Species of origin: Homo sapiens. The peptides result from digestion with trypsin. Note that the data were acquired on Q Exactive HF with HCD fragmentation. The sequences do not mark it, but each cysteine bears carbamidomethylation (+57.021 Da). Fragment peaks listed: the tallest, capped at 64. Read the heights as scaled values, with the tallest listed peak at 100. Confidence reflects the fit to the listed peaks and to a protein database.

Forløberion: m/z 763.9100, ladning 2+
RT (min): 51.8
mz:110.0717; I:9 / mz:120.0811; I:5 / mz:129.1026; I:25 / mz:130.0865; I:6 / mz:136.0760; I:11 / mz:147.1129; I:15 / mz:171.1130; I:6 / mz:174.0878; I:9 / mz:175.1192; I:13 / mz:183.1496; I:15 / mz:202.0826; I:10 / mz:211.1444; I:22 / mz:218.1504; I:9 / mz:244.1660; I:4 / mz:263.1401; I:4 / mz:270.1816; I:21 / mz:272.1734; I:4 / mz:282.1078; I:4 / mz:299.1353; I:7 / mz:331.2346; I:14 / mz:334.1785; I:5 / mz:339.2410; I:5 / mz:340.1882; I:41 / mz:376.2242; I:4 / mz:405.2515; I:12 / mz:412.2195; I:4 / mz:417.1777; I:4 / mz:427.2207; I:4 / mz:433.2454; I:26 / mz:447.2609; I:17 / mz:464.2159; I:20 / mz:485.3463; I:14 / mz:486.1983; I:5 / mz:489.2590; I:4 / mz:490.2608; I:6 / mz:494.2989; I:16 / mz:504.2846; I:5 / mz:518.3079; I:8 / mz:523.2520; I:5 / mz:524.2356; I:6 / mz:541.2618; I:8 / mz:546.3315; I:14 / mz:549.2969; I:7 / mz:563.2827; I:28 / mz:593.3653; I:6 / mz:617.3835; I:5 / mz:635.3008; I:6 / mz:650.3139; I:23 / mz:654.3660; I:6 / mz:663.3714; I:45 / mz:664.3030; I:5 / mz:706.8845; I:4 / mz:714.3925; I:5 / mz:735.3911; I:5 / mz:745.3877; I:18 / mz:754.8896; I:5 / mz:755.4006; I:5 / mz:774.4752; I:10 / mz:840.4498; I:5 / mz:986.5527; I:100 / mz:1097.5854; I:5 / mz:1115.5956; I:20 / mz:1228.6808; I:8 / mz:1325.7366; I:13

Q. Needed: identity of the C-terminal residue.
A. K, that is, lysine.

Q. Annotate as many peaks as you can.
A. 129.10 is y1-H2O, 130.09 is y1-NH3, 147.11 is y1, 174.09 is a2, 183.15 is internal PL-CO, 202.08 is b2, 211.14 is internal PL, 282.11 is b3-NH3, 299.14 is b3, 339.24 is internal PLK, 340.19 is internal PLE, 412.22 is b4, 427.22 is internal SPLE, 485.35 is y4, 523.25 is b5-H2O, 524.24 is b5-NH3, 541.26 is b5, 549.30 is y10-H2O++, 654.37 is y12-H2O++, 663.37 is y12++, 706.88 is y13++, 755.40 is precursor-NH3++, 774.48 is y7, 986.55 is y9, 1097.59 is y10-H2O, 1115.60 is y10, 1228.68 is y11, 1325.74 is y12

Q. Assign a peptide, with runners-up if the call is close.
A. NSPLEPDTSTPLKK
Match confidence: confident

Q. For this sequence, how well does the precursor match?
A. Calculated m/z 763.9067 implies an error of +4.4 ppm.

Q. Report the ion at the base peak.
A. m/z: 986.5527 | Ion: y9 | Description: the last 9 residues (PDTSTPLKK), charge 1+

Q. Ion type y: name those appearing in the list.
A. y1, y4, y7, y9, y10, y11, y12 and y13.